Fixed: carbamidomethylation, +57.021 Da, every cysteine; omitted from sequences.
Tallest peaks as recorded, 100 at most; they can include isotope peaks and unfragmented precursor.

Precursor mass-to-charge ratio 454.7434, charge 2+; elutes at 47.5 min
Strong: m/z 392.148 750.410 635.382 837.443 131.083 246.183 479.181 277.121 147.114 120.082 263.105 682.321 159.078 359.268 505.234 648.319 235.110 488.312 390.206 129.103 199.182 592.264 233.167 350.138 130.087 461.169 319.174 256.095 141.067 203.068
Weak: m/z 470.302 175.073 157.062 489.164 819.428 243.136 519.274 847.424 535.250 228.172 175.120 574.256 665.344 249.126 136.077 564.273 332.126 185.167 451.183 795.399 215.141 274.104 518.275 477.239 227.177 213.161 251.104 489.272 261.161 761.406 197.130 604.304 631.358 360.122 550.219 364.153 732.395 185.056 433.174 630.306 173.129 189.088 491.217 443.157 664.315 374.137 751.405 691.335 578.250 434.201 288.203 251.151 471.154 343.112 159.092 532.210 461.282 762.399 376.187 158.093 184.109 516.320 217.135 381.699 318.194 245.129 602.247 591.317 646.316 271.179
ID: ASDFEIVK, probability 0.99
Formula: C41H65N9O14; Theoretical neutral mass: 907.4651 Da; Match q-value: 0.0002; Observed mass: 907.472 Da; Stretches of unproven order: none
Fragment assignments: [(147.114, "y1"), (246.183, "y2"), (359.268, "y3"), (488.312, "y4"), (635.382, "y5"), (318.194, "y5++"), (750.410, "y6"), (837.443, "y7"), (159.078, "b2"), (274.104, "b3"), (550.219, "b5"), (129.103, "y1-H2O"), (130.087, "y1-NH3"), (228.172, "y2-H2O"), (470.302, "y4-H2O"), (732.395, "y6-H2O"), (819.428, "y7-H2O"), (141.067, "b2-H2O"), (256.095, "b3-H2O"), (532.210, "b5-H2O"), (131.083, "a2"), (175.073, "SD-CO internal"), (185.056, "SD-H2O internal"), (185.167, "IV-CO internal"), (203.068, "SD internal"), (213.161, "IV internal"), (215.141, "EI-CO internal"), (235.110, "DF-CO internal"), (243.136, "EI internal"), (249.126, "FE-CO internal"), (263.105, "DF internal"), (277.121, "FE internal"), (332.126, "SDF-H2O internal"), (350.138, "SDF internal"), (374.137, "DFE-H2O internal"), (390.206, "FEI internal"), (392.148, "DFE internal"), (479.181, "SDFE internal"), (489.272, "FEIV internal"), (505.234, "DFEI internal"), (120.082, "Imm-F")]
Probably co-isolated: FPFAANSR (2+, m/z 455.23): y1 175.120, b2 245.129, y5 518.275, b6 648.319, y6 665.344, y7 762.399

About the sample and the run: Proteins were digested with trypsin. Tandem mass spectra were obtained on Orbitrap Fusion Lumos by means of HCD fragmentation.